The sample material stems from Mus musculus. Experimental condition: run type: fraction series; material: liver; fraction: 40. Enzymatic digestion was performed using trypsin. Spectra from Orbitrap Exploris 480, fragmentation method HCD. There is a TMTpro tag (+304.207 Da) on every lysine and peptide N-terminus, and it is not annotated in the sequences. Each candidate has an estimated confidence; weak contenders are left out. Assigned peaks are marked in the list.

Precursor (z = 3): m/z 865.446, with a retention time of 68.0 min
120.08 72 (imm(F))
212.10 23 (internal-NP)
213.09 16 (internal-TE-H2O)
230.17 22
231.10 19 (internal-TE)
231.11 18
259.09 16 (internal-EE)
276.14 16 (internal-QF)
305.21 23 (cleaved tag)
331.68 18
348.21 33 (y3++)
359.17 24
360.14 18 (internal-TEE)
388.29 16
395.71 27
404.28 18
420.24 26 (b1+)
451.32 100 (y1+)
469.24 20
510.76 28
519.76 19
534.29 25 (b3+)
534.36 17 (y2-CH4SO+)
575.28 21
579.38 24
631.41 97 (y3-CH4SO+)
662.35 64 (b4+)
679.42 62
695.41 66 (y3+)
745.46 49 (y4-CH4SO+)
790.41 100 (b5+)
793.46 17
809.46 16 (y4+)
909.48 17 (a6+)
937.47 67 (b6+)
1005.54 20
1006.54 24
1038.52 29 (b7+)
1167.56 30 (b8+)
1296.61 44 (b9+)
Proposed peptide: DGGQQFTEEFQTLNPM[Oxidation]K
Confidence: 99%
Molecular formula: C101[13C]14H178N24[15N]4O37S
Explained intensity: 72%
From protein: Maleylacetoacetate isomerase (Gstz1, Q9WVL0)
Residues: 41-57
Precursor neutral mass: 2593.316 Da
Order not fixed by the main ion series: F10-L13, P15-M16